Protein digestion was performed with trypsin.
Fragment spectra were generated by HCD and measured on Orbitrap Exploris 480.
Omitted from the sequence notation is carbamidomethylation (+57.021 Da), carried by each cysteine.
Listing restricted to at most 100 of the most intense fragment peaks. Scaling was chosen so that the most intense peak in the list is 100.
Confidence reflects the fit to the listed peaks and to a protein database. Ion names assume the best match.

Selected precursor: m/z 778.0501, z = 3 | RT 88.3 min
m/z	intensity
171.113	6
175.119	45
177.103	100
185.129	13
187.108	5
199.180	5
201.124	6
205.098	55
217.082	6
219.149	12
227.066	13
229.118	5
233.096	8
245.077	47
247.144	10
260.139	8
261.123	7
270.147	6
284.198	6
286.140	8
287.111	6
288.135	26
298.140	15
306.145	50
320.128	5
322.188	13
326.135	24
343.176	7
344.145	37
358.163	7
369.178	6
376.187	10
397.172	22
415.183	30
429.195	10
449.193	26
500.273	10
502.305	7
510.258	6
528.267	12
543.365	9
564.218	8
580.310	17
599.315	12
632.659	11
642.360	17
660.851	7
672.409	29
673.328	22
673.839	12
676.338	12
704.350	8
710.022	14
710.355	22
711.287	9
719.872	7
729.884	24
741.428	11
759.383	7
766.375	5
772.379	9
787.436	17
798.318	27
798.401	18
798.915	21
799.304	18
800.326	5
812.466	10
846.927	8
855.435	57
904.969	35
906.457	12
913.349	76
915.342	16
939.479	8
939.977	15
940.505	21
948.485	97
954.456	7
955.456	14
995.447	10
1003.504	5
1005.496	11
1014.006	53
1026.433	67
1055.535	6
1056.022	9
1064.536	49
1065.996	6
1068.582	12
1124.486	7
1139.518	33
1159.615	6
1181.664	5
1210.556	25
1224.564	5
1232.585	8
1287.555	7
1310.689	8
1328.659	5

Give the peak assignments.
175.119 (y1 +R), 543.365 (y5), 672.409 (y6 +E), 787.436 (y7 +D), 1003.504 (y9 +TD), 1159.615 (y10 +R), 580.310 (y10^2), 729.884 (y13^2 +LAD), 798.401 (y14^2 +H), 855.435 (y15^2 +N), 904.969 (y16^2 +V), 948.485 (y17^2 +S), 1014.006 (y18^2 +M), 676.338 (y18^3), 1064.536 (y19^2 +T), 710.022 (y19^3), 205.098 (b2 +GF), 306.145 (b3 +T), 1328.659 (y12-NH3), 846.927 (y15-NH3^2), 939.479 (y17-H2O^2), 939.977 (y17-NH3^2), 1005.496 (y18-NH3^2), 1055.535 (y19-H2O^2), 1056.022 (y19-NH3^2), 288.135 (b3-H2O), 177.103 (a2), 772.379 (prec-NH3^3), 185.129 (internal LA), 187.108 (internal SV), 217.082 (internal TD), 233.096 (internal TM), 320.128 (internal TMS), 322.188 (internal HLA), 343.176 (internal ADR), 358.163 (internal DEL), 710.355 (y19^3 isotope)

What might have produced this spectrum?
GFTMSVNHLADRTDDELAALR
Match confidence: firm, 99%
Apparently also in the isolation window: EDVALIDSFDCGGR, charge 2, m/z 777.35; its peaks: 245.077 (b2), 344.145 (b3), 415.183 (b4), 449.193 (y4), 528.267 (b5), 564.218 (y5), 711.287 (y6), 798.318 (y7), 913.349 (y8), 1026.433 (y9), 1139.518 (y10), 1210.556 (y11)